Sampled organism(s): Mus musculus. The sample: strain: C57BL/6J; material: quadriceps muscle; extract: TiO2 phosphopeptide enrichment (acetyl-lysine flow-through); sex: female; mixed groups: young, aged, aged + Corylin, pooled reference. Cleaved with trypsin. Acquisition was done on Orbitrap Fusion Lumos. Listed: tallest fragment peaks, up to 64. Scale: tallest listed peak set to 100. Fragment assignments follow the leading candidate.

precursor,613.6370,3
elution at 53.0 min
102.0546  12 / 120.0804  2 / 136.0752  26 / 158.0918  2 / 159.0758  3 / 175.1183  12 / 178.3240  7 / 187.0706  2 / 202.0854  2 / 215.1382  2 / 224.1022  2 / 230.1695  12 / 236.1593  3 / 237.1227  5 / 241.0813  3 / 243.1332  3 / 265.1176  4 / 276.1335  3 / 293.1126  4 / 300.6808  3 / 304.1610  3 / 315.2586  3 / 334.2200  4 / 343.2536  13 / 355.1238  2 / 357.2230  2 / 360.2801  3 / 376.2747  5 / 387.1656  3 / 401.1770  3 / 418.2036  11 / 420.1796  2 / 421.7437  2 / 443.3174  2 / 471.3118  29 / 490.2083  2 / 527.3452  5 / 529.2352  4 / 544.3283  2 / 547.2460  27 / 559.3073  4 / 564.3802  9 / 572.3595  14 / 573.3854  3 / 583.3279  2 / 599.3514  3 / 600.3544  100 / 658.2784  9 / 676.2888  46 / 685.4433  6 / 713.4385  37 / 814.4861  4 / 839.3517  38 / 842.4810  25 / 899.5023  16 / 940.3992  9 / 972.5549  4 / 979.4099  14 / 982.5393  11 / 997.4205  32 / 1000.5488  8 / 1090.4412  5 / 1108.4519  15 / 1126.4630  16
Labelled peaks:
mz,ion
175.1183,y1 +R
304.1610,y2 +E
418.2036,y3 +N
547.2460,y4 +E
676.2888,y5 +E
839.3517,y6 +Y
420.1796,y6^2
940.3992,y7 +T
997.4205,y8 +G
1126.4630,y9 +E
343.2536,b1 +(tmt)-L
471.3118,b2 +Q
600.3544,b3 +E
713.4385,b4 +L
842.4810,b5 +E
899.5023,b6 +G
1000.5488,b7 +T
158.0918,y1-NH3
401.1770,y3-NH3
529.2352,y4-H2O
658.2784,y5-H2O
979.4099,y8-H2O
490.2083,y8-H2O^2
1108.4519,y9-H2O
583.3279,b3-NH3
982.5393,b7-H2O
315.2586,a1
443.3174,a2
572.3595,a3
685.4433,a4
814.4861,a5
972.5549,a7
159.0758,internal-GT
187.0706,internal-EG
215.1382,internal-EL-CO
237.1227,internal-TY-CO
243.1332,internal-EL
265.1176,internal-TY
293.1126,internal-YE
102.0546,imm E
136.0752,imm Y
230.1695,intact tag
Interpretation: (tmt)-LQELEGTYEENER (secure, 99%)
PTMs: a TMT 6/10/11-plex tag on the N-terminus
Matched intensity: 89%
Backbone bonds with an ion: 12 of 12
Measured neutral mass: 1837.889 Da
Stretches of unproven order: none